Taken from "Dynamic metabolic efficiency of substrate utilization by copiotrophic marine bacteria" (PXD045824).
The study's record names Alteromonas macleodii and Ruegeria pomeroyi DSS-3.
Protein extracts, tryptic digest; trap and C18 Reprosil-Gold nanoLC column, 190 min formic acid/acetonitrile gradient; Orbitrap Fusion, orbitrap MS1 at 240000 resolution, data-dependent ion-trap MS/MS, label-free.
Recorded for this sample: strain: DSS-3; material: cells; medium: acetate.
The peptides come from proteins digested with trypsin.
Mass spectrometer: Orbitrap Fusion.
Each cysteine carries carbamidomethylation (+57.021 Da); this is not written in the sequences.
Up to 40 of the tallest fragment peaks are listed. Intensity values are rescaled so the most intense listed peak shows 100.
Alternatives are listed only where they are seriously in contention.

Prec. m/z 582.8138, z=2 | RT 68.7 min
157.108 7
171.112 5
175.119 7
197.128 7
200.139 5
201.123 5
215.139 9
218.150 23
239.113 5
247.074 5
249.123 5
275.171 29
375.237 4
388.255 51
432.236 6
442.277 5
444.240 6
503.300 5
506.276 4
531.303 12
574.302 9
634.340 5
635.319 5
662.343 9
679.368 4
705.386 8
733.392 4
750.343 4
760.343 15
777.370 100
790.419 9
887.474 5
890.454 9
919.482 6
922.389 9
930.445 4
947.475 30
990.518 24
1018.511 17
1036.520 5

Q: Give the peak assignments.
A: b6 777.37; y4 388.26; b8 947.48; y3 275.17; a9 990.52; y2 218.15; b9 1018.51; b6-NH3 760.34; b4 531.30; b5 662.34; parent-NH3^2 574.30; b7 890.45; b3 432.24; a8 919.48; int(LG) 171.11; y2-H2O 200.14; int(MD) 247.07; y2-NH3 201.12; y7 733.39; b8-NH3 930.45

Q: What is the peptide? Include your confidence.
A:
  RQFVMDLGAK 0.99

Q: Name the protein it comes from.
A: Crotonyl-CoA reductase (ccrA, Q5LXF6, Ruegeria pomeroyi), residues 248 to 257.

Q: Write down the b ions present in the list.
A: b3, b4, b5, b6, b7, b8 and b9.